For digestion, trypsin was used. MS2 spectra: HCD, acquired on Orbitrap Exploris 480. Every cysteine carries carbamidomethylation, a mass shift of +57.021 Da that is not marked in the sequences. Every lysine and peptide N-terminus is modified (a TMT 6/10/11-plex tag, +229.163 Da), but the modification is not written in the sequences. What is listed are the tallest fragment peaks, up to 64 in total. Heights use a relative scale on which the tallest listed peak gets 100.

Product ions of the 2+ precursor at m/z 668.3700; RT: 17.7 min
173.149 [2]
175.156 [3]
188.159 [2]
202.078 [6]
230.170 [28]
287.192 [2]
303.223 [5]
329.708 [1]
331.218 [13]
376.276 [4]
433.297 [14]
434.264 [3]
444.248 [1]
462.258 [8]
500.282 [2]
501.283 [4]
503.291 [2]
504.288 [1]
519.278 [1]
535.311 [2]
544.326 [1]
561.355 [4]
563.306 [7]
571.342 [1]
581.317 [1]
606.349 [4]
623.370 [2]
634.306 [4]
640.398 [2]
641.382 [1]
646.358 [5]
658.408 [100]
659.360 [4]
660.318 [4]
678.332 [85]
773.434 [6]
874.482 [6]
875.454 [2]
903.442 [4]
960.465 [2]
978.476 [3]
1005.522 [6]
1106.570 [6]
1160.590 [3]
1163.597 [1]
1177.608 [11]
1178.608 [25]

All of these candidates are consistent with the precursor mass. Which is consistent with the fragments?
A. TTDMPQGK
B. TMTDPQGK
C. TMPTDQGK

Answer: B
Matched b and y ions by option: 10 for A, 14 for B and 9 for C.

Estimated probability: 0.99
Assignments: 658.408: y4+, 678.332: b4+, 230.170: cleaved tag, 433.297: y2+, 331.218: b1+, 462.258: b2+, 563.306: b3+, 1005.522: y7+, 874.482: y6+, 773.434: y5+, 303.223: a1+, 376.276: y1+, 659.360: prec-H2O++, 660.318: b4-H2O+, 903.442: b6+, 561.355: y3+, 434.264: a2+, 640.398: y4-H2O+, 960.465: b7+, 535.311: a3+, 875.454: a6+, 444.248: b2-H2O+, 641.382: y4-NH3+, 544.326: y3-NH3+, 329.708: y4++